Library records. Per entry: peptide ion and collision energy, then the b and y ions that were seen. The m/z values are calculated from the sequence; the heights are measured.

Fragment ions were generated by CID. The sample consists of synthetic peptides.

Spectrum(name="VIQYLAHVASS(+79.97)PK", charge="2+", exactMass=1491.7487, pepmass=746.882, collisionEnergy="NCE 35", peaks=[(244.166,6,"y2"),(341.218,11,"b3"),(403.184,2,"y7 2+"),(411.164,5,"y3"),(413.235,1,"b7 2+"),(495.244,1,"y9 2+"),(498.196,5,"y4"),(504.282,9,"b4"),(541.803,3,"b10 2+"),(569.233,14,"y5"),(576.776,3,"y10 2+"),(617.366,6,"b5"),(625.302,3,"b11 2+"),(640.805,9,"y11 2+"),(668.302,8,"y6"),(673.829,5,"b12 2+"),(697.347,100,"y12 2+"),(805.360,23,"y7"),(825.462,8,"b7"),(876.398,26,"y8"),(924.530,12,"b8"),(989.482,12,"y9"),(995.567,12,"b9"),(1082.599,4,"b10"),(1152.545,14,"y10"),(1249.598,1,"b11"),(1280.604,1,"y11"),(1346.650,1,"b12")])

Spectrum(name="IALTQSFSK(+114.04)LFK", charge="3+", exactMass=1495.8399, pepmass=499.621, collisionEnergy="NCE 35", peaks=[(185.128,14,"b2"),(294.181,6,"y2"),(298.213,2,"b3"),(368.721,2,"y5 2+"),(407.265,3,"y3"),(442.255,2,"y6 2+"),(485.771,2,"y7 2+"),(527.319,2,"b5"),(549.801,5,"y8 2+"),(600.325,13,"y9 2+"),(614.351,2,"b6"),(649.403,3,"y4"),(656.867,100,"y10 2+"),(692.385,61,"y11 2+"),(736.435,9,"y5"),(761.419,1,"b7"),(883.504,2,"y6"),(970.536,2,"y7")])

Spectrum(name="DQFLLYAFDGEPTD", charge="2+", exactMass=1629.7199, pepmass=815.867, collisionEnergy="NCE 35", peaks=[(244.093,2,"b2"),(332.145,24,"y3"),(391.161,5,"b3"),(504.245,10,"b4"),(518.209,3,"y5"),(617.329,31,"b5"),(633.236,32,"y6"),(780.393,100,"b6"),(851.430,98,"b7"),(998.498,39,"b8"),(1014.405,52,"y9"),(1113.525,6,"b9"),(1127.489,11,"y10"),(1170.547,2,"b10"),(1240.573,3,"y11"),(1299.589,26,"b11")])

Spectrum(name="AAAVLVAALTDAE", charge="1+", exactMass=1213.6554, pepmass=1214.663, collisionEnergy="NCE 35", peaks=[(426.271,1,"b5"),(525.340,7,"b6"),(596.377,14,"b7"),(667.414,29,"b8"),(690.330,5,"y7"),(780.498,67,"b9"),(789.399,1,"y8"),(881.545,38,"b10"),(996.572,55,"b11"),(1067.609,100,"b12"),(1072.589,1,"y11")])

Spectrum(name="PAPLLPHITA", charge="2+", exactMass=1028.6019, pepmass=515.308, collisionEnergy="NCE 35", peaks=[(169.097,8,"b2"),(191.103,2,"y2"),(304.187,2,"y3"),(363.719,5,"b7 2+"),(379.234,4,"b4"),(420.261,14,"b8 2+"),(431.263,100,"y8 2+"),(441.246,2,"y4"),(466.782,3,"y9 2+"),(470.784,34,"b9 2+"),(492.318,30,"b5"),(538.298,33,"y5"),(589.371,1,"b6"),(651.382,5,"y6"),(726.430,4,"b7"),(764.466,2,"y7"),(839.514,3,"b8"),(861.519,38,"y8")])

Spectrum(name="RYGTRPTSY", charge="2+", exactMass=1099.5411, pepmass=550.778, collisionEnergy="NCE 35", peaks=[(182.081,14,"y1"),(269.113,22,"y2"),(317.675,36,"b5 2+"),(320.172,6,"b2"),(366.201,2,"b6 2+"),(370.161,4,"y3"),(377.193,7,"b3"),(416.725,15,"b7 2+"),(460.241,100,"b8 2+"),(467.214,56,"y4"),(472.727,8,"y8 2+"),(478.241,18,"b4"),(623.315,5,"y5"),(634.342,34,"b5"),(724.362,3,"y6"),(781.384,36,"y7"),(919.474,1,"b8"),(944.447,69,"y8")])